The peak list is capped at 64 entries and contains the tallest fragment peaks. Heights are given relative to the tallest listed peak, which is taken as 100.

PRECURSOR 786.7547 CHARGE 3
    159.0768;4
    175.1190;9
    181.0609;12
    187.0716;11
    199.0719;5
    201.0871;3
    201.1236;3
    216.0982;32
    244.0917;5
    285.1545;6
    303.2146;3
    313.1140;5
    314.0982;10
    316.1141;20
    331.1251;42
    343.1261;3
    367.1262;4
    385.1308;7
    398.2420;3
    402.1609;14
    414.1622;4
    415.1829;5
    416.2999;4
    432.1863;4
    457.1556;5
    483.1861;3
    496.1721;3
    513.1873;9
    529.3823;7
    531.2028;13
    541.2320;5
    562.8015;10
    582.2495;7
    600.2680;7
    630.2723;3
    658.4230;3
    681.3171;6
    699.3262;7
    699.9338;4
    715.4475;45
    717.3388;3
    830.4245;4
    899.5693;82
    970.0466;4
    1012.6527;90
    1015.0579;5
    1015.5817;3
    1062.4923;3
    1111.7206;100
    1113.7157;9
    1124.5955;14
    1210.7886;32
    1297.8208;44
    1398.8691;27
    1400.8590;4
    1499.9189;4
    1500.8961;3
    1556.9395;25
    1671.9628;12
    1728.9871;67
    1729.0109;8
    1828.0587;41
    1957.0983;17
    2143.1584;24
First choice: SQDAEVGDGTTSVVILAGELLKR, probability 0.99
Modified residues: none | Chemical formula: C100H172N28O37 | Monoisotopic mass: 2357.2438 Da | Error: -0.7 ppm | Bonds covered: 20 of 22
Fragment ions:
159.0768: internal GT
175.1190: y1
187.0716: internal DA
199.0719: b2-NH3
201.0871: internal AE
216.0982: b2
244.0917: internal QD
303.2146: y2
313.1140: b3-H2O
314.0982: b3-NH3
316.1141: internal DAE
331.1251: b3
402.1609: b4
415.1829: internal DAEV
416.2999: y3
529.3823: y4
531.2028: b5
630.2723: b6
658.4230: y5
699.9338: y13++
715.4475: y6
899.5693: y8
970.0466: y19-H2O++
1012.6527: y9
1111.7206: y10
1210.7886: y11
1297.8208: y12
1398.8691: y13
1499.9189: y14
1556.9395: y15
1671.9628: y16
1728.9871: y17
1828.0587: y18
1957.0983: y19
2143.1584: y21

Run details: Organisms in this study: Spodoptera frugiperda and Trichoplusia ni. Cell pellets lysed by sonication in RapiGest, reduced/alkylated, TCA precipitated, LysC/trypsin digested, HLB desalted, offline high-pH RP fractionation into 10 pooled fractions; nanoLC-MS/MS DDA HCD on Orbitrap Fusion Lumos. Experimental condition: strain: High Five; material: cells; extract: tryptic peptides, high pH reversed-phase prefractionated; method: MaxQuant Andromeda peak list, HCD FTMS. Peptides were generated by digestion with trypsin. Processing: isotope clusters collapsed and converted to charge 1; other peaks left as measured.